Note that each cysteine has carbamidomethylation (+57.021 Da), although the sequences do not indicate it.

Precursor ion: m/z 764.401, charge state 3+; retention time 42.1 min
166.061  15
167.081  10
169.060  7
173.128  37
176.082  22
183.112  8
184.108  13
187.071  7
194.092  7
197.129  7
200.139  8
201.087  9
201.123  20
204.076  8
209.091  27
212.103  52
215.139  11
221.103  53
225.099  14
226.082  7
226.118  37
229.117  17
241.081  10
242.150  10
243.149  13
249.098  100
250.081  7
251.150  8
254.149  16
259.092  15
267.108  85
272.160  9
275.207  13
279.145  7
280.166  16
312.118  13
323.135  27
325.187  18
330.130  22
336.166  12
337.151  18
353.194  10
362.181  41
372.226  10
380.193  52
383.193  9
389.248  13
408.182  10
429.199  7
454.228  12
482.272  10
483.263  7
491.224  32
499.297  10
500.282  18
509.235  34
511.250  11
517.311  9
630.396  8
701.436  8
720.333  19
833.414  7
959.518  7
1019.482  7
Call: EHLEPNLEGLTVEEAIQNKK
Confidence: 99%
Theoretical neutral mass: 2290.1805 Da; Matched intensity: 50%; Neutral mass: 2290.181 Da
Marked peaks:
mz,ion
249.10,b2-H2O
267.11,b2
380.19,b3
362.18,b3-H2O
509.24,b4
491.22,b4-H2O
330.13,internal EEA
720.33,b6
325.19,internal PNL
500.28,y4-NH3
254.15,internal GLT-H2O
275.21,y2
389.25,y3
312.12,internal EEA-H2O
454.23,internal LEPN
511.25,internal PNLEG
372.23,y3-NH3
499.30,y4-H2O
517.31,y4
272.16,internal GLT
630.40,y5
701.44,y6
1019.48,b9
429.20,internal VEEA
833.41,b7
959.52,y8

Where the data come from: Digestion enzyme: trypsin. MS/MS fragmentation: HCD.